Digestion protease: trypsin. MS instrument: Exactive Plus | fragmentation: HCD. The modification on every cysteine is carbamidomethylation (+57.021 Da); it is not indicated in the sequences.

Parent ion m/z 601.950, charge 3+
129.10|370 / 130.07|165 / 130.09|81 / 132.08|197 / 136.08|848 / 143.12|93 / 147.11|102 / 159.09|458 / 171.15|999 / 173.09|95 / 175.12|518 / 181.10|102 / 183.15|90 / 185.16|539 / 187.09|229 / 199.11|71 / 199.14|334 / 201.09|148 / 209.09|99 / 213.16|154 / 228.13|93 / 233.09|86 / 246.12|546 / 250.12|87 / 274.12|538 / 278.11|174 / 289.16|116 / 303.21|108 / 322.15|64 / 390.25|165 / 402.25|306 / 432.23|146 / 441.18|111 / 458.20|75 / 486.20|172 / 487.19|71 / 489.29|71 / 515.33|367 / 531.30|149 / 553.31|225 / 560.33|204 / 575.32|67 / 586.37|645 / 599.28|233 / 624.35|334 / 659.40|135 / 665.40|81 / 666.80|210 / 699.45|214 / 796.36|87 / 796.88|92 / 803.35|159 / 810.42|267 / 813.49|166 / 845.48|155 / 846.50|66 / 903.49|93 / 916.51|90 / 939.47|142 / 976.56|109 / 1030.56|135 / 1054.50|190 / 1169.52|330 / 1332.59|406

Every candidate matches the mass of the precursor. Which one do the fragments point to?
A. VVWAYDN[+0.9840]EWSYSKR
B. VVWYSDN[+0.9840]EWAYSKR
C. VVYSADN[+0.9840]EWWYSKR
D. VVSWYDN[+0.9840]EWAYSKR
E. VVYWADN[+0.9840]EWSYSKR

Choose D, VVSWYDN[+0.9840]EWAYSKR.

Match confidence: 99%
Peak identities: 136.08 imm(Y), 159.09 imm(W), 171.15 a2, 175.12 y1, 199.14 b2, 246.12 internal SW-CO, 274.12 internal SW, 303.21 y2, 390.25 y3, 553.31 y4, 624.35 y5, 666.80 y10++, 803.35 y12++, 810.42 y6, 939.47 y7, 1054.50 y8, 1169.52 y9, 1332.59 y10